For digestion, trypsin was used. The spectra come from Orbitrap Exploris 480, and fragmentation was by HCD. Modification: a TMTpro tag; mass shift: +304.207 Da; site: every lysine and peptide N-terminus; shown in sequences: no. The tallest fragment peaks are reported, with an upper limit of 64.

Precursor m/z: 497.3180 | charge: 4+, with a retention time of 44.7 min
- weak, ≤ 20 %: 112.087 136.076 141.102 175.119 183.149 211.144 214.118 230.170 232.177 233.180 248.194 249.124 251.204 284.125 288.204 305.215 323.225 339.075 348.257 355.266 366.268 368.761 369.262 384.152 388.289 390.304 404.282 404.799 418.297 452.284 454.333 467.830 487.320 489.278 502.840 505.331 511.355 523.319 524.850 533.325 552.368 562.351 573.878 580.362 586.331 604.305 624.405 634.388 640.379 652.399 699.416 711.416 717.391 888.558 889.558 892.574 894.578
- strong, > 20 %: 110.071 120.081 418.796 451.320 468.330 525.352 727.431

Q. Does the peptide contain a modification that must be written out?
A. No, there is none to report.

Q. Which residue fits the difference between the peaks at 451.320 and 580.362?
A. The gap is 129.042, which matches glutamate (E), residue mass 129.043.

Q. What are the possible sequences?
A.
- KVVNPLFEK [0.99]

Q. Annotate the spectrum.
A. 451.32 [y1], 580.36 [y2], 727.43 [y3], 369.26 [b1^2], 418.80 [b2^2], 468.33 [b3^2], 525.35 [b4^2], 573.88 [b5^2], 562.35 [y2-H2O], 183.15 [int(PL-CO)], 211.14 [int(PL)], 214.12 [int(VN)], 120.08 [imm(F)], 305.22 [intact tag]

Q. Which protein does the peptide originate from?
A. Large ribosomal subunit protein eL8 (RPL7A, P62424), residues 26 to 34.

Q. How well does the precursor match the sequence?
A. The expected m/z is 497.3197, making the error -3.3 ppm.

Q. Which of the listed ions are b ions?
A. b1, b2, b3, b4 and b5.

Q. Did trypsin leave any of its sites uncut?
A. After K1; 1 in total.